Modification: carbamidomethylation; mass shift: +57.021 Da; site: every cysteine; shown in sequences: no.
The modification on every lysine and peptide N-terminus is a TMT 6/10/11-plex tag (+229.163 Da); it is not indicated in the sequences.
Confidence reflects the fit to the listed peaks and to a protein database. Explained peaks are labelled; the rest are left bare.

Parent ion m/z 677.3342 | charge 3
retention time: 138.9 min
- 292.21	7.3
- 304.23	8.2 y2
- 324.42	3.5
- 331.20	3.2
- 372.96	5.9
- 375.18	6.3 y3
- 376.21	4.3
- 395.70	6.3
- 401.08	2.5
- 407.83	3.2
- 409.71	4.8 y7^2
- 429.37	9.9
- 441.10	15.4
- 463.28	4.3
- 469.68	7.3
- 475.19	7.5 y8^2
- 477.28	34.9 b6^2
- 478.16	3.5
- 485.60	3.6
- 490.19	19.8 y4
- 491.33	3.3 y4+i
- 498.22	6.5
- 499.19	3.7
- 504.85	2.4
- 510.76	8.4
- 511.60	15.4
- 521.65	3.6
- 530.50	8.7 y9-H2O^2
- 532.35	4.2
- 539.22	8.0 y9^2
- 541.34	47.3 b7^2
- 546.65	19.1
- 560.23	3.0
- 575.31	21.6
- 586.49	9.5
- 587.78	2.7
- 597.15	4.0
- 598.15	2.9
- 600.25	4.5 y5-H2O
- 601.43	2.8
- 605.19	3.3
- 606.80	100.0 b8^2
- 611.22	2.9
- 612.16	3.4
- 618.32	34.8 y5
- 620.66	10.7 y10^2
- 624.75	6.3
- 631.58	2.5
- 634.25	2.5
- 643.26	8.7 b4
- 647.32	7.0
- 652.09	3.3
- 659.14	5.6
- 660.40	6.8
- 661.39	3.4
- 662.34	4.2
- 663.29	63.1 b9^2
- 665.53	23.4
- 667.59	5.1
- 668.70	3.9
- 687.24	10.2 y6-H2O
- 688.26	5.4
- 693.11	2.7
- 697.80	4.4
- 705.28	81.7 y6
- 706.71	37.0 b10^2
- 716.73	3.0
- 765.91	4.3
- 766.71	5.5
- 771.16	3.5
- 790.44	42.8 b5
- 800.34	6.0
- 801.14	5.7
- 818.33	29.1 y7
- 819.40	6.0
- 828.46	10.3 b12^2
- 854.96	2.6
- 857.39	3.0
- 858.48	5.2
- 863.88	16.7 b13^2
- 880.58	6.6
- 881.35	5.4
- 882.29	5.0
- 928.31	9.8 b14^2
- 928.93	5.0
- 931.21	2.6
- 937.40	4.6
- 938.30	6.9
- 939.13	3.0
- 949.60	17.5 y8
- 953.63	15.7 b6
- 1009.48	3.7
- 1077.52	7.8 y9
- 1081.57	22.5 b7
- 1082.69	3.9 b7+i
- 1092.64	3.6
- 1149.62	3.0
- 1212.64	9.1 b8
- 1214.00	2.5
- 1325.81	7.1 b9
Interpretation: ALNDFYQMLSQDAER
Est. probability: 99%
Mods: only the fixed ones
Chemical formula: C85[13C]4H137N22[15N]O29S
Monoisotopic mass: 2028.9778 Da
Explained intensity: 64%
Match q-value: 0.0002
Organism: Paratrimastix pyriformis

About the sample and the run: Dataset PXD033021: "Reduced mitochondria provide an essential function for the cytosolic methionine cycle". Species: Paratrimastix pyriformis. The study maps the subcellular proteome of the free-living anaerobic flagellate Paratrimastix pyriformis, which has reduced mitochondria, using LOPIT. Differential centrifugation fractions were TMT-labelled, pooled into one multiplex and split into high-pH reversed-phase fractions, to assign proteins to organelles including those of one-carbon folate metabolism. Conditions of this sample: material: cells; tmt channels: differential centrifugation subcellular fractions (LOPIT). Proteolytic enzyme: trypsin. The instrument in this experiment was Orbitrap Fusion; ions were fragmented by CID. MS2 resolution: low (0.5 m/z tolerance).